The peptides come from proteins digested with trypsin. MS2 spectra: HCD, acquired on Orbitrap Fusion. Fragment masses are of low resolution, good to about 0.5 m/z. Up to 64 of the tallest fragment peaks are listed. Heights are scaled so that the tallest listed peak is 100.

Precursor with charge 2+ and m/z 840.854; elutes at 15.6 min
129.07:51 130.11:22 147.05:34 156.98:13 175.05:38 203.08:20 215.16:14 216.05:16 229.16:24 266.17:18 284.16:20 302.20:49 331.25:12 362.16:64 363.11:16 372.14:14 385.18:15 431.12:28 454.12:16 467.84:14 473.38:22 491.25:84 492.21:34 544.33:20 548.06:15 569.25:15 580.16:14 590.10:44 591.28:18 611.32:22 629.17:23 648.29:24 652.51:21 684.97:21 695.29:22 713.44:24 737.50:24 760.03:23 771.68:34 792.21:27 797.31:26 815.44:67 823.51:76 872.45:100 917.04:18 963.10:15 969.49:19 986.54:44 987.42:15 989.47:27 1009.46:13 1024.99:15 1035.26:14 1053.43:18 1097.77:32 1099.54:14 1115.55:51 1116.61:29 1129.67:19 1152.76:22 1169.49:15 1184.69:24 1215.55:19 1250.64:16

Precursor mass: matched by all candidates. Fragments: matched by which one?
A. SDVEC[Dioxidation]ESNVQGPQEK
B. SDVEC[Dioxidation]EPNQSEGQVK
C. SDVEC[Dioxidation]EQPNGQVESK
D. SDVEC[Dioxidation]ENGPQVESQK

D, i.e. SDVEC[Dioxidation]ENGPQVESQK. Matches (b and y ions) = 9 for A, 10 for B, 12 for C and 15 for D.

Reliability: 90%
Labelled peaks: 872.45 (y8), 491.25 (y4), 815.44 (y7), 362.16 (y3), 1115.55 (y10), 129.07 (y1-H2O), 302.20 (b3), 986.54 (y9), 175.05 (a2), 492.21 (y4 isotope), 147.05 (y1), 1116.61 (y10 isotope), 431.12 (b4), 792.21 (b7-NH3), 797.31 (y14(2+)), 695.29 (b6), 284.16 (b3-H2O), 203.08 (b2), 969.49 (y9-NH3), 1250.64 (y11), 363.11 (y3 isotope), 987.42 (y9 isotope)